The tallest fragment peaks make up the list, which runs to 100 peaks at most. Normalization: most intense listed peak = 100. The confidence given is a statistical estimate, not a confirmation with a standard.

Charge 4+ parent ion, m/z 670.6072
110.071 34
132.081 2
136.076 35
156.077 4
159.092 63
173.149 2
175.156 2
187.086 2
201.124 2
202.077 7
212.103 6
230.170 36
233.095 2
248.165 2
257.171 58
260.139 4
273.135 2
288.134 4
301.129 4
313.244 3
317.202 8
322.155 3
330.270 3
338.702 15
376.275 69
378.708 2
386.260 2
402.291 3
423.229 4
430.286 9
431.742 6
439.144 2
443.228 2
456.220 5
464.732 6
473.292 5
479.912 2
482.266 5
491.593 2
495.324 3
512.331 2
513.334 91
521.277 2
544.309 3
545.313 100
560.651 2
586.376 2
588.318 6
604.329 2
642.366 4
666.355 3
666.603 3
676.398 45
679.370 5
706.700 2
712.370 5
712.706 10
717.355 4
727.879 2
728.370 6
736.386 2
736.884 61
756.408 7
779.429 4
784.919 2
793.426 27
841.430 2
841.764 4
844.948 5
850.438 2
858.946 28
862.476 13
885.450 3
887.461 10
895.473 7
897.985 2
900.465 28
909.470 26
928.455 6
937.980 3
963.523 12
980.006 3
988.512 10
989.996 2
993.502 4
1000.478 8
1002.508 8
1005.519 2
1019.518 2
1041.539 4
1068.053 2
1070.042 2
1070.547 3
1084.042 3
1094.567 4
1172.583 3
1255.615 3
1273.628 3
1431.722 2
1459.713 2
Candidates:
1) [TMT6plex]-SIDPNEDK[TMT6plex]DLMTWYHK[TMT6plex] | 0.99
Modifications: a TMT 6/10/11-plex tag on the N-terminus, a TMT 6/10/11-plex tag on K8 and a TMT 6/10/11-plex tag on K16; Formula: C112[13C]12H190N25[15N]3O35S; Monoisotopic mass: 2678.3983 Da; Explained intensity: 86%; Cleavages seen: 15 of 15; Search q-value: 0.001; Neutral mass: 2678.400 Da
Fragment matches:
545.313: b3
513.334: y2
376.275: y1
159.092: W immonium
736.884: b9++
257.171: y2++
676.398: y3
230.170: whole tag
136.076: Y immonium
110.071: H immonium
858.946: b11++
900.465: b12-H2O++
793.426: b10++
909.470: b12++
338.702: y3++
862.476: y4
963.523: y5
712.706: y13+++ 13C
430.286: b2
1000.478: b7
1002.508: b13++
317.202: b1
756.408: b5
431.742: y4++
928.455: PNEDK[TMT6plex]D internal
728.370: b9-NH3++
212.103: PN internal
588.318: DK[TMT6plex]D internal
482.266: y5++
679.370: b8++
712.370: y13+++
473.292: DK[TMT6plex] internal
288.134: TW internal
301.129: YH internal
1094.567: y6
423.229: y4-NH3++
993.502: b13-H2O++
642.366: b4
260.139: TW-CO internal
1084.042: b14++
885.450: b6
402.291: a2
495.324: y2-H2O
666.603: parent-NH3++++ 13C
666.355: parent-NH3++++
1019.518: y12++
784.919: b10-NH3++
273.135: YH-CO internal
727.879: b9-H2O++
604.329: y7++
233.095: MT internal
850.438: b11-NH3++
586.376: K[TMT6plex]DL internal
897.985: y10++
560.651: y9+++
1068.053: y13++

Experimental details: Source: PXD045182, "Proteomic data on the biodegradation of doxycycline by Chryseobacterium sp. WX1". The sample was taken from Chryseobacterium sp. P567. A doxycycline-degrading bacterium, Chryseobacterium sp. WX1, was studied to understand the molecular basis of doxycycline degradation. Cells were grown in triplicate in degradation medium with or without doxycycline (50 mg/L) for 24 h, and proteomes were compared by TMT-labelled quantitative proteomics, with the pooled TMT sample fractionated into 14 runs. Sample details: strain: WX1; material: cells; time: 24 h; medium: doxycycline degradation medium. Protease for the digest: trypsin. For these measurements the instrument was Orbitrap Exploris 480 and fragmentation was done by HCD.